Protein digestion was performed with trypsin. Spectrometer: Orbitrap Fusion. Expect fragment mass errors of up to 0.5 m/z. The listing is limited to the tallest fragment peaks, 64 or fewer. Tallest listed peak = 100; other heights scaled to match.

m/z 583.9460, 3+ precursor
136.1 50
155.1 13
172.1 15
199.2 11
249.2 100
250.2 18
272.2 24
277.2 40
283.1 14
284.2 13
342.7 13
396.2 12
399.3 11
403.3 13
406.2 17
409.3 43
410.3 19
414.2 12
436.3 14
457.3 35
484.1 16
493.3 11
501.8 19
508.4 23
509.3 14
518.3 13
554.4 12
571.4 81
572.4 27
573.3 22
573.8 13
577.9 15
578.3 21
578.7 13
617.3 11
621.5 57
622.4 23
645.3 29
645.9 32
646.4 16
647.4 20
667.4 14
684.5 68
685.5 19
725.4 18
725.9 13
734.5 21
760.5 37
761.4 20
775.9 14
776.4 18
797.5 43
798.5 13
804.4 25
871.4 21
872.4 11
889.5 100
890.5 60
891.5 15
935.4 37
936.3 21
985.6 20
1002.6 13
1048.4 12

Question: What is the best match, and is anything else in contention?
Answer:
#1 QATC(cam)GSC(cam)GMIINGKPR (0.99)

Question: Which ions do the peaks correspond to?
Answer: 172.1 a2 | 272.2 y2 | 283.1 b3-18 | 342.7 y6^2 | 399.3 y7^2 | 457.3 y4 | 493.3 y9^2 | 518.3 b5 | 554.4 y5-17 | 571.4 y5 | 572.4 y5+i | 578.3 prec-18^3 | 645.3 y12^2 | 647.4 b12^2 | 684.5 y6 | 685.5 y6+i | 725.4 y13^2 | 775.9 y14^2 | 797.5 y7 | 798.5 y7+i | 935.4 b9-18 | 936.3 b9-18+i | 985.6 y9